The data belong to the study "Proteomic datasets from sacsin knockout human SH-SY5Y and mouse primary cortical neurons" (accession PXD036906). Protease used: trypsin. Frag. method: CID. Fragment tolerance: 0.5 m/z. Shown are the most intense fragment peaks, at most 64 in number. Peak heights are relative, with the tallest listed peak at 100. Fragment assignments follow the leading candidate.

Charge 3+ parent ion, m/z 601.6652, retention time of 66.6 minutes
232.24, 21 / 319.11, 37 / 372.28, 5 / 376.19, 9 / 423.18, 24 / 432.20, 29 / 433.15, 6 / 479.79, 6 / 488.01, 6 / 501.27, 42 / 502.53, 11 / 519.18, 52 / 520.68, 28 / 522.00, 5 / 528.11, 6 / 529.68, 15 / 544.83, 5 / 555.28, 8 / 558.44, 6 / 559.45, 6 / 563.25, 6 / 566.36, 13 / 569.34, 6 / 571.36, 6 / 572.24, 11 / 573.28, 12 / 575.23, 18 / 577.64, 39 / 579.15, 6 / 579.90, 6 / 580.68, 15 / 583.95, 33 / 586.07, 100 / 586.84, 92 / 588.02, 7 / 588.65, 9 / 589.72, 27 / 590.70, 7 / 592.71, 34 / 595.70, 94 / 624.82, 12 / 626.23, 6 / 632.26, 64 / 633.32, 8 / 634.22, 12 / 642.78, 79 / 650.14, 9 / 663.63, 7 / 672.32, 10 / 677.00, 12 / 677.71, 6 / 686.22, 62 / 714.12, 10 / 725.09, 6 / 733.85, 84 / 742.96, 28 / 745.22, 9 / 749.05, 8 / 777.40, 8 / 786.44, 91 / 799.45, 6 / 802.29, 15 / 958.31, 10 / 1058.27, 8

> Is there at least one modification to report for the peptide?
Yes. Present: a TMT 6/10/11-plex tag on the N-terminus.

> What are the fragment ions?
319.11: y3
432.20: y4
433.15: y4 iso1
501.27: b8^2
502.53: y10^2
519.18: y5
520.68: b9-18^2
529.68: b9^2
566.36: y12^2
586.07: b10^2
595.70: p-18^3
632.26: y6
633.32: y6 iso1
642.78: b11^2
672.32: b4
686.22: b12^2
733.85: b13-18^2
742.96: b13^2 or y15-18^2
745.22: y7
777.40: b14-18^2
786.44: b14^2
802.29: y8

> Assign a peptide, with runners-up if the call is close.
[+229.1629]-ALEEAGNSGILSLSGR
P(correct): 99%

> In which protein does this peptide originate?
Leucine-rich repeat and calponin homology domain-containing protein 2 (Lrch2, Q3UMG5), residues 91 to 106.